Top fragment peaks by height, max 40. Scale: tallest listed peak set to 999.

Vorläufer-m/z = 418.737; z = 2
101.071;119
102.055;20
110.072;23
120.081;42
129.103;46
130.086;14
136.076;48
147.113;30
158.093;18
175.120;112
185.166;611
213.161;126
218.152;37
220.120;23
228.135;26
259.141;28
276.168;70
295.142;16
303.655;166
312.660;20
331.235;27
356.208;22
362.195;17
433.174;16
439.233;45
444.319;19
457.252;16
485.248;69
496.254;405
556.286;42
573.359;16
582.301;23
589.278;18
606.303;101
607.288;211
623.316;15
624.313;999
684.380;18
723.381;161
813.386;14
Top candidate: LVQGYTR (confidence 0.99)
Mods: none
Chemical formula: C37H61N11O11
Calculated mass: 835.4552 Da
Explained intensity: 85%
Cleavages seen: 6 of 6
Precursor neutral mass: 835.459 Da
Interpreted peaks:
  624.313 y5
  185.166 a2
  496.254 y4
  607.288 y5-17
  303.655 y5-18(2+)
  723.381 y6
  213.161 b2
  101.071 imm. Q
  175.120 y1
  606.303 y5-18
  276.168 y2
  136.076 imm. Y
  439.233 y3
  259.141 y2-17
  228.135 int(VQ)
  312.660 y5(2+)
  158.093 y1-17
  362.195 y6(2+)
Further peaks fit a co-eluting peptide: ARQEAQEIIAK, 3+, precursor 419.57. Ions: y1 147.113, y2 218.152, y3 331.235, b3 356.208, y4 444.319, b4 485.248, b5 556.286, y5 573.359, b7 813.386

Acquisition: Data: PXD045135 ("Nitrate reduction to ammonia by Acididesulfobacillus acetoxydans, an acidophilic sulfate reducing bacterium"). Sample from Acididesulfobacillus acetoxydans. The sample: strain: DSM 29876; material: cells; medium: anoxic basal medium with glycerol and yeast extract; time: mid-exponential phase; treatment: nitrate as electron acceptor (20 mM nitrate). Proteins were digested with trypsin. Peptides were fragmented with HCD and the spectra were recorded on Orbitrap Exploris 480.